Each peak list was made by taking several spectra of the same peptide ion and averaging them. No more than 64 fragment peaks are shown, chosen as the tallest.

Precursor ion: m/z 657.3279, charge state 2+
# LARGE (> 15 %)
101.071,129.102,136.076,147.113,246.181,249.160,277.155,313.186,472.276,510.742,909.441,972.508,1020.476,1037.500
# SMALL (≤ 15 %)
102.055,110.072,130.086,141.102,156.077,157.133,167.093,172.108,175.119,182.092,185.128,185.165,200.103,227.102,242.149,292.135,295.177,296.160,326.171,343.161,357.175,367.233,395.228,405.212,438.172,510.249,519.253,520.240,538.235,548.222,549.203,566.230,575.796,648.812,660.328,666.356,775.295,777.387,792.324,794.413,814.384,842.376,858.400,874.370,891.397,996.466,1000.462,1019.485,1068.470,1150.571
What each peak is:
imm(Q)	101.071
imm(E)	102.055
imm(H)	110.072
y1-H2O	129.102
y1-NH3	130.086
imm(Y)	136.076
y1	147.113
PE internal	227.102
IQ internal	242.149
y2	246.181
a2	249.160
b2	277.155
H[Carbamidomethyl]P internal	292.135
PEV internal	326.171
IQD internal	357.175
b3	405.212
DQH[Carbamidomethyl] internal	438.172
y4	472.276
y8-H2O++	510.249
y8-NH3++	510.742
y8++	519.253
b4	520.240
QDQH[Carbamidomethyl] internal	566.230
y9++	575.796
prec-NH3++	648.812
y5	666.356
y6-NH3	777.387
y6	794.413
a6	814.384
b6	842.376
y7	909.441
y8-H2O	1019.485
y8-NH3	1020.476
y8	1037.500
b8	1068.470
Leading candidate: YIQDQH[Carbamidomethyl]PEVK (prob. 99%)
Molecular formula: C58H88N16O19
Theoretical neutral mass: 1312.6412 Da
Share of listed intensity explained: 74%
Protein: ABC transporter arginine-binding protein 1 (artJ, P30860)
Organism: Escherichia coli

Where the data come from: The sample under study is from Escherichia coli. Which fragmentation method? HCD.